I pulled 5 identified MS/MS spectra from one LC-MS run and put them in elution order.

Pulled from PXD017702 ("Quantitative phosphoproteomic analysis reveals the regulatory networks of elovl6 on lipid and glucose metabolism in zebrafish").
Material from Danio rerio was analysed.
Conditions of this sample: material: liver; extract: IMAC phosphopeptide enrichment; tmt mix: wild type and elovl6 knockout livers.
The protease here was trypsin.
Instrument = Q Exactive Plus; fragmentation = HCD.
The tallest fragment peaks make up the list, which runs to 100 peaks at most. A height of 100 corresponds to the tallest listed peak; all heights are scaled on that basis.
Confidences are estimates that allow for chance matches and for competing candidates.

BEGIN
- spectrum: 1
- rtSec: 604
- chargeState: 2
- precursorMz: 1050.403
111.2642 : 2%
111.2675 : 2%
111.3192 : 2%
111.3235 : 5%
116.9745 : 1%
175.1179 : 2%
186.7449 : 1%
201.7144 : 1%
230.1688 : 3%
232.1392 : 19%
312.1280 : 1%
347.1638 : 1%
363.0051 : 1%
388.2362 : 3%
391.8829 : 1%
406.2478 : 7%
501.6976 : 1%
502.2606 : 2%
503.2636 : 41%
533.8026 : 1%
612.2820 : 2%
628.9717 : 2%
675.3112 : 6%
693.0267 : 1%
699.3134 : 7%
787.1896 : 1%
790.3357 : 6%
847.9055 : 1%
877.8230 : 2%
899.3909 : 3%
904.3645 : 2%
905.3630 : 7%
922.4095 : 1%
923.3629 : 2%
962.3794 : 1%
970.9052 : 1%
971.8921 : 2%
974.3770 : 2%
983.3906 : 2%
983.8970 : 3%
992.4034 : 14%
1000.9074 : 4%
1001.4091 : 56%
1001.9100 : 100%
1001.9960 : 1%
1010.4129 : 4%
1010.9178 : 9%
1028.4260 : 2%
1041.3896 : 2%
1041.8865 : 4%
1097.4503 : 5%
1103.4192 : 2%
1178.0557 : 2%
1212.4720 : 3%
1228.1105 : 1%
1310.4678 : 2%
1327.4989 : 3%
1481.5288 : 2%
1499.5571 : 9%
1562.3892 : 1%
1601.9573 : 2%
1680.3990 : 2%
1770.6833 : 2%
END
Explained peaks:
| m/z | ion |
|---|---|
| 175.1179 | y1 +R |
| 232.1392 | y2 +G |
| 347.1638 | y3 +D |
| 612.2820 | y5 +HQ |
| 699.3134 | y6 +S |
| 899.3909 | y8 +AE |
| 1028.4260 | y9 +E |
| 1310.4678 | y11 +DS(ph) |
| 388.2362 | b2 +(tmt)-GT |
| 503.2636 | b3 +N(deam) |
| 675.3112 | b5 +GD |
| 790.3357 | b6 +D |
| 905.3630 | b7 +D |
| 1097.4503 | y10-H3PO4 |
| 1212.4720 | y11-H3PO4 |
| 1327.4989 | y12-H3PO4 |
| 1499.5571 | y14-H3PO4 |
| 974.3770 | b8-H3PO4 |
| 1103.4192 | b9-H3PO4 |
| 1770.6833 | b15-H3PO4 |
| 1001.4091 | precursor-H3PO4(2+) |
| 1041.3896 | precursor-H2O(2+) |
| 1041.8865 | precursor-NH3(2+) |
| 230.1688 | tag ion |
| 1001.9100 | precursor-H3PO4(2+) isotope |
Proposed peptide: (tmt)-GTN(deam)GDDDS(ph)EAESHQDGR
Confidence: 90%
Formula: C74[13C]4H120N24[15N]O41P; Monoisotopic mass: 2098.7916 Da; Cleavages seen: 12 of 16; Protein match: Ethanolamine kinase (chkb, Q1LXT9); Location: 82-98; Precursor neutral mass: 2098.791 Da; Order not fixed by the main ion series: G1-T2, G4-D5, A10-E11, H13-Q14

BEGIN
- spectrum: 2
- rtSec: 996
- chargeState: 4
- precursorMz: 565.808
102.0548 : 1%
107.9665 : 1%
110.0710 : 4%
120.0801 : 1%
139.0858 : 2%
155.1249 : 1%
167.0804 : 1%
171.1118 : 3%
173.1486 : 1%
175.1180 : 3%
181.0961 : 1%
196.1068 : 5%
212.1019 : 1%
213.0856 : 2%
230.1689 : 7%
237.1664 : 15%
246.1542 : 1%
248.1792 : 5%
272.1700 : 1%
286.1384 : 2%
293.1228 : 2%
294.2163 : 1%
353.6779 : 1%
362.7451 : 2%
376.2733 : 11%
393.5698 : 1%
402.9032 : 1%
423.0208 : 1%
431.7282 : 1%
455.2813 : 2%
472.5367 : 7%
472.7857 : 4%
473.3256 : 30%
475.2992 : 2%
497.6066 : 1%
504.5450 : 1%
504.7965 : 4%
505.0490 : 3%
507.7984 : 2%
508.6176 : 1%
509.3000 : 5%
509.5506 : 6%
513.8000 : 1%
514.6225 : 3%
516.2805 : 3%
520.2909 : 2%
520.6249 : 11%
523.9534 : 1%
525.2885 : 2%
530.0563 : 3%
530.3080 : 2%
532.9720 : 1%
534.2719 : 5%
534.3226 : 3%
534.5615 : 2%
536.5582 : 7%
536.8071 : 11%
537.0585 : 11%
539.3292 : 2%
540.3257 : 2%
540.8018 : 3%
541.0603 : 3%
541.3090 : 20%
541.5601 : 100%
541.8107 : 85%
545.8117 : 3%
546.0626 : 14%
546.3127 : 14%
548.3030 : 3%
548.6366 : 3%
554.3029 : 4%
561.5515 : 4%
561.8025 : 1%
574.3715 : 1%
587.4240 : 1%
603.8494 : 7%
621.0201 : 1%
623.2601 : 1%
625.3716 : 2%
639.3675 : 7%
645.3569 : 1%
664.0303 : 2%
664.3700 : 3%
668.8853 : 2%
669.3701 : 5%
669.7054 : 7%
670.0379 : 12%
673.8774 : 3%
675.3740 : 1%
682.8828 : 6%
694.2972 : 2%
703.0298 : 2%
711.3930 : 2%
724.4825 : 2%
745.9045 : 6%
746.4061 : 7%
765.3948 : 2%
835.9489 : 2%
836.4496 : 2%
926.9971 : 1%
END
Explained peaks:
| m/z | ion |
|---|---|
| 376.2733 | y1 +K(tmt) |
| 473.3256 | y2 +P |
| 237.1664 | y2(2+) |
| 574.3715 | y3 +T |
| 587.4240 | b1 +(tmt)-K(tmt) |
| 294.2163 | b1(2+) |
| 724.4825 | b2 +H |
| 362.7451 | b2(2+) |
| 475.2992 | b4(2+) +PQ |
| 539.3292 | b5(2+) +Q |
| 603.8494 | b6(2+) +E |
| 402.9032 | b6(3+) |
| 639.3675 | b7(2+) +A |
| 682.8828 | b8(2+) +S |
| 711.3930 | b9(2+) +G |
| 673.8774 | b8-H2O(2+) |
| 745.9045 | b10-H3PO4(2+) |
| 541.0603 | precursor-H3PO4(4+) |
| 102.0548 | Imm-E |
| 110.0710 | Imm-H |
| 230.1689 | tag ion |
| 541.3090 | precursor-H3PO4(4+) isotope |
| 746.4061 | b10-H3PO4(2+) isotope |
Proposed peptide: (tmt)-K(tmt)HPQQEASGS(ph)PTPK(tmt) at M+1
Confidence: 95%
Formula: C87[13C]12H163N23[15N]3O31P; Monoisotopic mass: 2258.2029 Da; Cleavages seen: 11 of 13; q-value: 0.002; Protein match: High mobility group protein HMG-I/HMG-Y (hmga1a, Q6NV11); Location: 27-40; Precursor neutral mass: 2259.203 Da (M+1 peak); Order not fixed by the main ion series: P3-Q4, S10-P11

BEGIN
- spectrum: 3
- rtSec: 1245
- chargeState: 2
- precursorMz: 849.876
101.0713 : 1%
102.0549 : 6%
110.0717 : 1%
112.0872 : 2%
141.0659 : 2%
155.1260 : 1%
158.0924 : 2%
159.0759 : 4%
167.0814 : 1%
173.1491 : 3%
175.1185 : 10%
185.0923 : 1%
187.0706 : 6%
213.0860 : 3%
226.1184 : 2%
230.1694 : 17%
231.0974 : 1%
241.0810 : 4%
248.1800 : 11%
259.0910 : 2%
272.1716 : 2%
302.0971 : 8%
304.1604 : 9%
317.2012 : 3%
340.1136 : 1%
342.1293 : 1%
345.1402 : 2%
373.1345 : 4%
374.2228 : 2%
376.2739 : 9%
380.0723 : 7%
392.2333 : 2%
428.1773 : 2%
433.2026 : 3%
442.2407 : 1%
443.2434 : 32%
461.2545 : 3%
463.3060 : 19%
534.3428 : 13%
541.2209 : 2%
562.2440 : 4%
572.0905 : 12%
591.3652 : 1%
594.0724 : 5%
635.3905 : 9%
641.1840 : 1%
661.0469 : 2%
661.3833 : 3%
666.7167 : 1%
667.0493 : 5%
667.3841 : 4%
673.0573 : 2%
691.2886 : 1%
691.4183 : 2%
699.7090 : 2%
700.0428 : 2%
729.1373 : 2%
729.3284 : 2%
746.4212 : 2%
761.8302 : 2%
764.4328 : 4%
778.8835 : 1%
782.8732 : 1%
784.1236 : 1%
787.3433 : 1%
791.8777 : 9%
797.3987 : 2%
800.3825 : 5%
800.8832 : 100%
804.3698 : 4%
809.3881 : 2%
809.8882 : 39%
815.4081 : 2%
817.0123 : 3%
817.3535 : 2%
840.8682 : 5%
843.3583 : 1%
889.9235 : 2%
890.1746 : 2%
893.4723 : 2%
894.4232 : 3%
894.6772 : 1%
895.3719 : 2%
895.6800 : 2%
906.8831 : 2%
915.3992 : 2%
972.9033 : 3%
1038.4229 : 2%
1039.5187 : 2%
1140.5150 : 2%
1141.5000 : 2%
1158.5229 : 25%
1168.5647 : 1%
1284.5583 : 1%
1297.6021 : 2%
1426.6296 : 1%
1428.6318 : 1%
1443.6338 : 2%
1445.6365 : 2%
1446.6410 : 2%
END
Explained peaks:
| m/z | ion |
|---|---|
| 175.1185 | y1 +R |
| 304.1604 | y2 +E |
| 433.2026 | y3 +E |
| 562.2440 | y4 +Q(deam) |
| 691.2886 | y5 +E |
| 804.3698 | y6 +I |
| 1158.5229 | y9 +PQE |
| 317.2012 | b1 +(tmt)-S |
| 374.2228 | b2 +G |
| 541.2209 | b3 +S(ph) |
| 895.3719 | b6 +PQE |
| 158.0924 | y1-NH3 |
| 787.3433 | y6-NH3 |
| 915.3992 | y7-H2O |
| 1140.5150 | y9-H2O |
| 1141.5000 | y9-NH3 |
| 1284.5583 | y11-H3PO4 |
| 443.2434 | b3-H3PO4 |
| 797.3987 | b6-H3PO4 |
| 1039.5187 | b8-H3PO4 |
| 1168.5647 | b9-H3PO4 |
| 1297.6021 | b10-H3PO4 |
| 800.8832 | precursor-H3PO4(2+) |
| 840.8682 | precursor-H2O(2+) |
| 226.1184 | int. PQ |
| 231.0974 | int. EQ(deam)-CO |
| 241.0810 | int. EQ(deam)-H2O |
| 259.0910 | int. EQ(deam) |
| 101.0713 | Imm-Q |
| 102.0549 | Imm-E |
| 112.0872 | Imm-R-NH3 |
| 230.1694 | tag ion |
Proposed peptide: (tmt)-SGS(ph)PQEIEQ(deam)EER
Confidence: 90%
Formula: C63[13C]4H109N17[15N]O31P; Monoisotopic mass: 1697.7348 Da; Cleavages seen: 9 of 11; Protein match: Ribosomal oxygenase 2 isoform X1 (riox2, A0AC58GIV8); Location: 32-43; Precursor neutral mass: 1697.737 Da; Order not fixed by the main ion series: P4-E6

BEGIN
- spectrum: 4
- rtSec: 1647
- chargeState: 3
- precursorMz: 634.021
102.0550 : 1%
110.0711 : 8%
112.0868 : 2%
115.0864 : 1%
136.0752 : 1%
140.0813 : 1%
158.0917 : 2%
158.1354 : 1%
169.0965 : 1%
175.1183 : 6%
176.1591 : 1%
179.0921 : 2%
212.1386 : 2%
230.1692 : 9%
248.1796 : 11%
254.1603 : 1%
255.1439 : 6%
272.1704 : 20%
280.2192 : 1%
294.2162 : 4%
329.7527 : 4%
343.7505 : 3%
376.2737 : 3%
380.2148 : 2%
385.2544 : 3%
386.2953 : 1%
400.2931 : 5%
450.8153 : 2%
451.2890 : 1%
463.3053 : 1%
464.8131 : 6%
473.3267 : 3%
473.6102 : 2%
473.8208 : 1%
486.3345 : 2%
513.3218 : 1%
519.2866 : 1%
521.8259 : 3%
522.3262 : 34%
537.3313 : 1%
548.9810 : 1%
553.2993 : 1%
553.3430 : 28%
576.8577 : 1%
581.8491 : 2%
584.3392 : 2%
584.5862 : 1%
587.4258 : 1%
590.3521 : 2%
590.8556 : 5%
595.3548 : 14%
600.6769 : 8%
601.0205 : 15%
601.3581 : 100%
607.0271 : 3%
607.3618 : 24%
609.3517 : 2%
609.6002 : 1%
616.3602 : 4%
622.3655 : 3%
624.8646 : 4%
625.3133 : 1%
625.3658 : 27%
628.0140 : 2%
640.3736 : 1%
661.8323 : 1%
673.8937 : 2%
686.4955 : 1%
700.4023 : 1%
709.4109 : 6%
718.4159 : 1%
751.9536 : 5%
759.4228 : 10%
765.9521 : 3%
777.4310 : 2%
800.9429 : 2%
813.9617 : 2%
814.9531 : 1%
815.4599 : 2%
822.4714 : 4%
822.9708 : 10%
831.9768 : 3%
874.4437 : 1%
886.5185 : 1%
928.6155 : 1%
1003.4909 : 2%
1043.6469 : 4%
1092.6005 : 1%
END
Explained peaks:
| m/z | ion |
|---|---|
| 175.1183 | y1 +R |
| 272.1704 | y2 +P |
| 385.2544 | y3 +I |
| 553.3430 | y5 +PA |
| 587.4258 | b1 +(tmt)-K(tmt) |
| 294.2162 | b1(2+) |
| 686.4955 | b2 +V |
| 343.7505 | b2(2+) |
| 400.2931 | b3(2+) +L |
| 928.6155 | b4 +E |
| 464.8131 | b4(2+) |
| 1043.6469 | b5 +N(deam) |
| 522.3262 | b5(2+) |
| 590.8556 | b6(2+) +H |
| 158.0917 | y1-NH3 |
| 254.1603 | y2-H2O |
| 255.1439 | y2-NH3 |
| 622.3655 | y6-H3PO4 |
| 759.4228 | y7-H3PO4 |
| 380.2148 | y7-H3PO4(2+) |
| 874.4437 | y8-H3PO4 |
| 1003.4909 | y9-H3PO4 |
| 513.3218 | b5-H2O(2+) |
| 581.8491 | b6-H2O(2+) |
| 625.3658 | b7-H3PO4(2+) |
| 673.8937 | b8-H3PO4(2+) |
| 709.4109 | b9-H3PO4(2+) |
| 765.9521 | b10-H3PO4(2+) |
| 601.3581 | precursor-H3PO4(3+) |
| 628.0140 | precursor-H2O(3+) |
| 169.0965 | int. PA |
| 102.0550 | Imm-E |
| 110.0711 | Imm-H |
| 112.0868 | Imm-R-NH3 |
| 230.1692 | tag ion |
Proposed peptide: (tmt)-K(tmt)VLEN(deam)HS(ph)PAIPR
Confidence: 90%
Formula: C76[13C]8H141N20[15N]2O25P; Monoisotopic mass: 1899.0385 Da; Cleavages seen: 10 of 11; Protein match: Ankyrin-1a isoform X1 (ank1a, A0AC58JII7); Location: 922-933; Precursor neutral mass: 1899.041 Da; Order not fixed by the main ion series: P8-A9

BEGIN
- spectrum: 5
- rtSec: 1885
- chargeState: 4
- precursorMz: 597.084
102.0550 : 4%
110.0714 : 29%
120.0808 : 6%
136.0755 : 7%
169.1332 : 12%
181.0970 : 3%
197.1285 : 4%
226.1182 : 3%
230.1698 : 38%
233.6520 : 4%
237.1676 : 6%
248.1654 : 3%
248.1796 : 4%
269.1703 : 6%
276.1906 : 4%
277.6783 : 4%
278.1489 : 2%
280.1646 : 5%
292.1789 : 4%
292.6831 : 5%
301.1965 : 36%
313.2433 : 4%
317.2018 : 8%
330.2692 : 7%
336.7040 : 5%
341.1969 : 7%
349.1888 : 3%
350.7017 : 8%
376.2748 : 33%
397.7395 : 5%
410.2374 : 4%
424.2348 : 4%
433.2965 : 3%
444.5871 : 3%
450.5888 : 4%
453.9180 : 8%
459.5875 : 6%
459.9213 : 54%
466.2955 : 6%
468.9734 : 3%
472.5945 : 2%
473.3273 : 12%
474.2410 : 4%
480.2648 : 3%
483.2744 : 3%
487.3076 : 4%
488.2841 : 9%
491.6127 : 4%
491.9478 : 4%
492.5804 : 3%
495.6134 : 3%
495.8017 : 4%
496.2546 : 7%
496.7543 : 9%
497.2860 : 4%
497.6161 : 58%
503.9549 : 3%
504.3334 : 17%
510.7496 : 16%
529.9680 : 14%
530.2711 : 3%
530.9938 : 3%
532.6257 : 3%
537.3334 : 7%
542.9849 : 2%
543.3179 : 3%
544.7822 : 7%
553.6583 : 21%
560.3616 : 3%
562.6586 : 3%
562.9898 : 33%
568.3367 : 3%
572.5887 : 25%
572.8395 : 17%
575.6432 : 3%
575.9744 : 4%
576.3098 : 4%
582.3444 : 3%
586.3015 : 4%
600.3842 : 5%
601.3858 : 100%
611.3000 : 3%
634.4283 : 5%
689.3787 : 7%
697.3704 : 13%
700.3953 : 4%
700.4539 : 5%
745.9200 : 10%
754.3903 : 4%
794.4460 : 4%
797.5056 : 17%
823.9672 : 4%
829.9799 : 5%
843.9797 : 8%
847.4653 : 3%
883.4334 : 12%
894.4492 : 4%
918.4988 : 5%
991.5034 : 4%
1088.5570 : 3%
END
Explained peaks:
| m/z | ion |
|---|---|
| 376.2748 | y1 +K(tmt) |
| 504.3334 | y2 +Q |
| 601.3858 | y3 +P |
| 301.1965 | y3(2+) |
| 700.4539 | y4 +V |
| 797.5056 | y5 +P |
| 634.4283 | y7(2+) +K(tmt)L |
| 468.9734 | y8(3+) +H |
| 530.9938 | y10(3+) +GE |
| 317.2018 | b1 +(tmt)-S |
| 492.5804 | b9(3+) |
| 530.2711 | b10(3+) +L |
| 487.3076 | y2-NH3 |
| 292.6831 | y3-NH3(2+) |
| 483.2744 | b3-H3PO4 |
| 582.3444 | b4-H3PO4 |
| 697.3704 | b5-H3PO4 |
| 754.3903 | b6-H3PO4 |
| 883.4334 | b7-H3PO4 |
| 510.7496 | b8-H3PO4(2+) |
| 689.3787 | b9-H3PO4(2+) |
| 745.9200 | b10-H3PO4(2+) |
| 794.4460 | b11-H3PO4(2+) |
| 843.9797 | b12-H3PO4(2+) |
| 572.5887 | precursor-H3PO4(4+) |
| 169.1332 | int. PV-CO |
| 197.1285 | int. PV |
| 226.1182 | int. PQ |
| 102.0550 | Imm-E |
| 110.0714 | Imm-H |
| 230.1698 | tag ion |
| 572.8395 | precursor-H3PO4(4+) isotope |
Proposed peptide: (tmt)-SPS(ph)VN(deam)GEHK(tmt)LPVPQK(tmt)
Confidence: 90%
Formula: C95[13C]12H177N23[15N]3O32P; Monoisotopic mass: 2384.3073 Da; Cleavages seen: 10 of 14; Protein match: F-BAR and double SH3 domains protein 2 isoform X1 (fchsd2, A0AC58HWC8); Location: 707-721; Precursor neutral mass: 2384.307 Da; Order not fixed by the main ion series: P2-N5, G6-E7